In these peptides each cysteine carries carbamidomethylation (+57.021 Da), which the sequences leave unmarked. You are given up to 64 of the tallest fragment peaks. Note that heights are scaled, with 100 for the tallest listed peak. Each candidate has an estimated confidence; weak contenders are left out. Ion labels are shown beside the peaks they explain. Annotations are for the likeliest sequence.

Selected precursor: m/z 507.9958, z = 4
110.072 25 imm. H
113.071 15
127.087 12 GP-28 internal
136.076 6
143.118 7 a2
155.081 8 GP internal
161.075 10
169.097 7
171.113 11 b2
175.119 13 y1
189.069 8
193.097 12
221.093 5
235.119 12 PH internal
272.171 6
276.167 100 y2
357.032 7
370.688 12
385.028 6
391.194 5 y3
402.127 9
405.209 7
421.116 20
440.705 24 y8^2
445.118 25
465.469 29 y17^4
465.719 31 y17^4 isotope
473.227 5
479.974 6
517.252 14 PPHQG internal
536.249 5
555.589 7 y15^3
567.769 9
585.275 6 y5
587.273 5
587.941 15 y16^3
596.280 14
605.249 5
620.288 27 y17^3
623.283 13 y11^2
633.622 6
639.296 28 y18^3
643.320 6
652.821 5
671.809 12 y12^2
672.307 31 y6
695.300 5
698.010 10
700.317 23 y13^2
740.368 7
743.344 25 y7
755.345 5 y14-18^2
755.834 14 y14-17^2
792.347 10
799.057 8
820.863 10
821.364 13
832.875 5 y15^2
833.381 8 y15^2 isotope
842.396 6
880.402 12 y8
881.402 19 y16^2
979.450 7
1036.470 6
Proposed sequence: LGPPHQGPPMHHASGHDTR 0.99
Calculated mass: 2027.9497 Da | Mass error: +2.2 ppm | Explained intensity: 64% | Backbone bonds with an ion: 14 of 18 | From protein: Cleavage stimulation factor subunit 2 tau variant (CSTF2T, Q9H0L4) | Observed mass: 2027.954 Da

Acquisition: The sample was obtained from Homo sapiens. The experiment used HCD for fragmentation.